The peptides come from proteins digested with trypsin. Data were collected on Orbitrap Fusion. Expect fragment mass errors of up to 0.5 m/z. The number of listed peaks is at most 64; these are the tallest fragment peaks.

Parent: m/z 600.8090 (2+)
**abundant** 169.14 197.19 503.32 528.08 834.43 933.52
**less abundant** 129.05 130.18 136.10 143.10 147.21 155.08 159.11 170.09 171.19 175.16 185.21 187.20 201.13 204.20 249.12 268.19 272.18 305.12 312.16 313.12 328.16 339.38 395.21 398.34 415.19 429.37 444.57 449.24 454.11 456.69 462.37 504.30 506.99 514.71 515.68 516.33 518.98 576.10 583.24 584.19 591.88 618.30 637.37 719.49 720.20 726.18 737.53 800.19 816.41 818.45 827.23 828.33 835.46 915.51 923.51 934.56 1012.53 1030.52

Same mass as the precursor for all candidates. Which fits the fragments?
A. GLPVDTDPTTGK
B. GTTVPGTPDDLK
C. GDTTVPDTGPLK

Best fit: A
b and y ions that find a matching peak: 13 for A, 3 for B and 3 for C.

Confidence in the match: 99%
Labelled peaks: 834.43 (y8); 503.32 (y5); 933.52 (y9); 835.46 (y8 M+1); 143.10 (a2); 305.12 (y3); 719.49 (y7); 506.99 (y10-H2O 2+); 129.05 (y1-H2O); 591.88 (prec-H2O 2+); 618.30 (y6); 171.19 (b2); 816.41 (y8-H2O); 504.30 (y5 M+1); 583.24 (b6); 187.20 (y2-NH3); 915.51 (y9-H2O); 147.21 (y1); 934.56 (y9 M+1); 204.20 (y2); 1030.52 (y10); 339.38 (a4); 1012.53 (y10-H2O); 268.19 (b3)